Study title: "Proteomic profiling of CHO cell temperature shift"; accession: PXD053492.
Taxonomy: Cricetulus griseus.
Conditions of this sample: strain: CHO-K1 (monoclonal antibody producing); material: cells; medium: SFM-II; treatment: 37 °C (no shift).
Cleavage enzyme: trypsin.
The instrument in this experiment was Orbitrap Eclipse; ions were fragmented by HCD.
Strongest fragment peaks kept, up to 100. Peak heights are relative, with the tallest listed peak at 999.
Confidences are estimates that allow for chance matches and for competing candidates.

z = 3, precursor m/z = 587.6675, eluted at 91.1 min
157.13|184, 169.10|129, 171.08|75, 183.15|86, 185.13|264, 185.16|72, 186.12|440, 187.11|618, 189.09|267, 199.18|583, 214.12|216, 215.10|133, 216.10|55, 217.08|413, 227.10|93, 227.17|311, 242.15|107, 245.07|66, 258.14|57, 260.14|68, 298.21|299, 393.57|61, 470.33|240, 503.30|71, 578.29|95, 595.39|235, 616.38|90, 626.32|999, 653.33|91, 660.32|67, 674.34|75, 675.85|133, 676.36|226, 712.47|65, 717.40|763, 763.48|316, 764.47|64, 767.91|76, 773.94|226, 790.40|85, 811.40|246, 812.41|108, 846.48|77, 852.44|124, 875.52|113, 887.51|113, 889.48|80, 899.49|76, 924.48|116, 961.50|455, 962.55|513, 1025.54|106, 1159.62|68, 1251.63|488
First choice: ILALVPETIHEELQR
Conf.: 0.99
Mods: none
Precursor mass error: -1.5 ppm
Bond coverage: 8 of 14
Protein: DNA primase (Prim1, G3HRM7)
Peak labels: 674.34 (y5), 811.40 (y6), 924.48 (y7), 1025.54 (y8), 1251.63 (y10), 626.32 (y10^2+), 675.85 (y11^2+), 767.91 (y13^2+), 227.17 (b2), 298.21 (b3), 199.18 (a2), 578.29 (int(PETIH))